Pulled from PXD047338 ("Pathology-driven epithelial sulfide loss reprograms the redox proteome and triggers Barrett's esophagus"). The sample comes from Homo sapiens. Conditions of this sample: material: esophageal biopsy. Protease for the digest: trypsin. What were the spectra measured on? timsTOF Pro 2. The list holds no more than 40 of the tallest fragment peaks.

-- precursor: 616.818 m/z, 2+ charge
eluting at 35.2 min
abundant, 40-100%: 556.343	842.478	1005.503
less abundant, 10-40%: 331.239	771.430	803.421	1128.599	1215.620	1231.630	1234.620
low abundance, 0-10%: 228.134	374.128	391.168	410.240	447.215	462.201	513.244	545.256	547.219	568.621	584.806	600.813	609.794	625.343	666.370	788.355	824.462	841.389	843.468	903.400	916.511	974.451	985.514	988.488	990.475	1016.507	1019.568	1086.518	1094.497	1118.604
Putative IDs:
1. NLM[Dioxidation]ASQPQLAK - high
Mods: dioxidation on M3 | Intensity explained: 58% | Backbone bonds with an ion: 7 of 10 | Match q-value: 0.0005 | Species: Homo sapiens | Measured neutral mass: 1231.621 Da | Residues the ladder does not order: S5-Q6, P7-Q8, L9-A10
Peak identities:
| m/z | ion |
|---|---|
| 228.134 | b2 |
| 331.239 | y3 |
| 391.168 | b3 |
| 410.240 | internal PQLA |
| 462.201 | b4 |
| 556.343 | y5 |
| 771.430 | y7 |
| 824.462 | y8-H2O |
| 842.478 | y8 |
| 988.488 | y9-NH3 |
| 1005.503 | y9 |
| 1086.518 | b10 |
| 1118.604 | y10 |